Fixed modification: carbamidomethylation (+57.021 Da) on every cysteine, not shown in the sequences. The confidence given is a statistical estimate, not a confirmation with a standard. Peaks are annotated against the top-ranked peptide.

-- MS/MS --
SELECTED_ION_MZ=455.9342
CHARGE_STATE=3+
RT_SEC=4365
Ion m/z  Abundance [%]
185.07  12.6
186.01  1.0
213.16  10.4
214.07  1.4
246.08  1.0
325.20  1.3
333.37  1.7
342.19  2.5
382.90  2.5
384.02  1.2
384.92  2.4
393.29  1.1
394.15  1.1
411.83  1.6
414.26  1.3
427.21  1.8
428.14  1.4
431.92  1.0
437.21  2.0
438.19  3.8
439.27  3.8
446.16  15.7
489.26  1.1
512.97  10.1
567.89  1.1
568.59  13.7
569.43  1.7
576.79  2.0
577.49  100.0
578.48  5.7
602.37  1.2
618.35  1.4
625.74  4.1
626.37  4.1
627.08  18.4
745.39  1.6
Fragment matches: a2 (185.07), b2 (213.16), y7++ (382.90), y8++ (439.27), y9++ (512.97), y10-H2O++ (568.59), y10++ (577.49), y11++ (627.08)
Match: IVEFLVNHPAVK (prob. 0.99)
Monoisotopic mass: 1364.7816 Da
Backbone bonds with an ion: 5 of 11
Source protein: Cystathionine gamma-lyase/homocysteine desulfhydrase (HNR31_000332, A0A7W0BXH2)
Organism: Thermaerobacillus caldiproteolyticus
Order not fixed by the main ion series: V6-K12

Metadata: Sample organism: Thermaerobacillus caldiproteolyticus. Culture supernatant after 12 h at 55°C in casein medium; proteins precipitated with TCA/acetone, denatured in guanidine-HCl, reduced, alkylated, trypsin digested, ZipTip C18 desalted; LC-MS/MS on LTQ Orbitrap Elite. Recorded for this sample: strain: 1A02591; material: culture supernatant (secretome); medium: casein medium (0.3% casein, 0.2% yeast extract, artificial seawater, pH 7.5); time: 12 h growth at 55°C; extract: TCA/acetone precipitated proteins, trypsin digest; genome: JAEILW000000000. Proteolysis was carried out with trypsin. Data were collected with CID fragmentation on LTQ Orbitrap Elite. Low-resolution MS/MS; allow 0.5 m/z on fragment masses.